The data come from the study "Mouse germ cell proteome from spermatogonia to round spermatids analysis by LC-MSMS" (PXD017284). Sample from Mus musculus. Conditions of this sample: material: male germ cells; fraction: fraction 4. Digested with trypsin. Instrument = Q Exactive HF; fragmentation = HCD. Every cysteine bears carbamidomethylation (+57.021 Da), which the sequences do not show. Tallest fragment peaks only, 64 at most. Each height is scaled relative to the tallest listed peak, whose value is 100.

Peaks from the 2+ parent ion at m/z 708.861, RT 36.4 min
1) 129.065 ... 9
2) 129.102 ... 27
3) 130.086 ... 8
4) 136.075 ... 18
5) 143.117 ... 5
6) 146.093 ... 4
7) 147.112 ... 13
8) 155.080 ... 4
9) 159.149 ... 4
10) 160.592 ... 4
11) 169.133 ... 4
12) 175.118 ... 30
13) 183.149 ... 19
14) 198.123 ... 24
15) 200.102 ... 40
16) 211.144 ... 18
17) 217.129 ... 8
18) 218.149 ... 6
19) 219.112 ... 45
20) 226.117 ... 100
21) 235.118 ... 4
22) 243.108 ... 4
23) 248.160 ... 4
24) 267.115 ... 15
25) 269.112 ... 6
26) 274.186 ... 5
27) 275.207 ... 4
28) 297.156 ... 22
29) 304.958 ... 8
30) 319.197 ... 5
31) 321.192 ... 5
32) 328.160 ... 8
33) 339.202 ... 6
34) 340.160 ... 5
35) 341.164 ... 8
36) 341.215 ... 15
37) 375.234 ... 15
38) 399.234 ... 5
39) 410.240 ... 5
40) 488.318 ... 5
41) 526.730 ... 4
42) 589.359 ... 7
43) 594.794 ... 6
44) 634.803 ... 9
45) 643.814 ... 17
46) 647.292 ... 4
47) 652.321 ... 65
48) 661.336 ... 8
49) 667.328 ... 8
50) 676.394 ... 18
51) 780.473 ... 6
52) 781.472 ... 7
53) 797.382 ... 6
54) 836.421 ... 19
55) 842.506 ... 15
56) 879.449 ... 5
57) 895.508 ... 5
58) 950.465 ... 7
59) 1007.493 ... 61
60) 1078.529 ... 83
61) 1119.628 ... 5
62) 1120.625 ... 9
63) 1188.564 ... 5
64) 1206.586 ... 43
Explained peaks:
y1 +R 175.118
y2 +V 274.186
y3 +T 375.234
y4 +L 488.318
y5 +T 589.359
y6 +S 676.394
y7 +C 836.421
y8 +N 950.465
y9 +G 1007.493
y10 +A 1078.529
y11 +Q 1206.586
y12++ +P 652.321
b2 +IP 211.144
b3 +Q 339.202
b4 +A 410.240
y11-H2O 1188.564
y11-H2O++ 594.794
y12-NH3++ 643.814
b3-H2O 321.192
a2 183.149
int. AG 129.065
int. PQ-CO 198.123
int. QA 200.102
int. PQ 226.117
int. AGN 243.108
int. PQA 297.156
Ranked matches: {"IPQAGNCSTLTVR": "high, 99%"}
Modified residues: only the fixed ones
Elemental formula: C58H101N19O20S
Monoisotopic mass: 1415.7191 Da
Matched intensity: 66%
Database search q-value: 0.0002
From protein: Nucleolus and neural progenitor protein (Nepro, Q8R2U2)
Taxon: Mus musculus